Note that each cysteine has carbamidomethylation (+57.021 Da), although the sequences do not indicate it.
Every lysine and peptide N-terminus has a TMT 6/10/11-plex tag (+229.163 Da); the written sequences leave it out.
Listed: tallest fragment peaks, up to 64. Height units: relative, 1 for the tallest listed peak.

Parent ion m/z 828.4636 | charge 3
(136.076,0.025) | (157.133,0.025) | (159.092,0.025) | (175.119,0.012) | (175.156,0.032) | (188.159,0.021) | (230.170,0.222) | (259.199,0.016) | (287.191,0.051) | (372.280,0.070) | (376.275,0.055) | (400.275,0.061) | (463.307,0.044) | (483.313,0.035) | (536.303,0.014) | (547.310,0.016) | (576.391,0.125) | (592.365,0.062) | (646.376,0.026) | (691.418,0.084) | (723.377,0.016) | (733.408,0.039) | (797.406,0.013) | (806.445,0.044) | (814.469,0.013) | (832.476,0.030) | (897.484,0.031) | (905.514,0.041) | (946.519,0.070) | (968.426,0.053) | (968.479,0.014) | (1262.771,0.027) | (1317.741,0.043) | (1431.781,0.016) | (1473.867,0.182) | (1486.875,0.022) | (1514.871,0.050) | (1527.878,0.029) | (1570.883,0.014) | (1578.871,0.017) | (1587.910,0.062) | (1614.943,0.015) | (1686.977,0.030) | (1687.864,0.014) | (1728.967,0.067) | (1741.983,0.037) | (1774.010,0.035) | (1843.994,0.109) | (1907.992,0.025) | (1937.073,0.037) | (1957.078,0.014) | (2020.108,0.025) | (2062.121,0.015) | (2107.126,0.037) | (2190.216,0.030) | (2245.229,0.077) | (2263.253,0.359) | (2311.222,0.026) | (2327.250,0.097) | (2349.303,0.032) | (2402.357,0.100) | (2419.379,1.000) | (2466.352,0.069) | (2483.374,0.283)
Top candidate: GLM(ox)YSVNPNKVDDLSK
Estimated confidence: high
Runners-up: -
Elemental formula: C101[13C]12H186N23[15N]3O33S
Calculated monoisotopic mass: 2482.3710 Da
Precursor mass error: -0.8 ppm
Explained intensity: 47%
Bond coverage: 14 of 15
Residues whose order the peaks leave open: P8-N9
Interpreted peaks:
* 136.076 = immonium Y
* 230.170 = intact tag
* 259.199 = a1
* 287.191 = b1
* 372.280 = a2
* 376.275 = y1
* 400.275 = b2
* 463.307 = y2
* 483.313 = b3-CH4SO
* 547.310 = b3
* 576.391 = y3
* 646.376 = b4-CH4SO
* 691.418 = y4
* 733.408 = b5-CH4SO
* 797.406 = b5
* 806.445 = y5
* 832.476 = b6-CH4SO
* 905.514 = y6
* 946.519 = b7-CH4SO
* 1262.771 = y7
* 1473.867 = y9
* 1514.871 = b10-CH4SO
* 1570.883 = y10-NH3
* 1578.871 = b10
* 1587.910 = y10
* 1686.977 = y11
* 1728.967 = b12-CH4SO
* 1774.010 = y12
* 1843.994 = b13-CH4SO
* 1907.992 = b13
* 1937.073 = y13
* 1957.078 = b14-CH4SO
* 2020.108 = y14-CH4SO
* 2483.374 = parent

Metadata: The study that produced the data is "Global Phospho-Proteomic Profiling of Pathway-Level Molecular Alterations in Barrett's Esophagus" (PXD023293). Source organism: Homo sapiens. Conditions of this sample: material: esophageal biopsy; multiplexed: Barrett's esophagus, paired adjacent normal and non-Barrett's control biopsies. The proteins were cleaved with trypsin. The instrument was Q Exactive HF-X. Where isotope peaks gave a fragment's charge, it was converted to its singly charged m/z.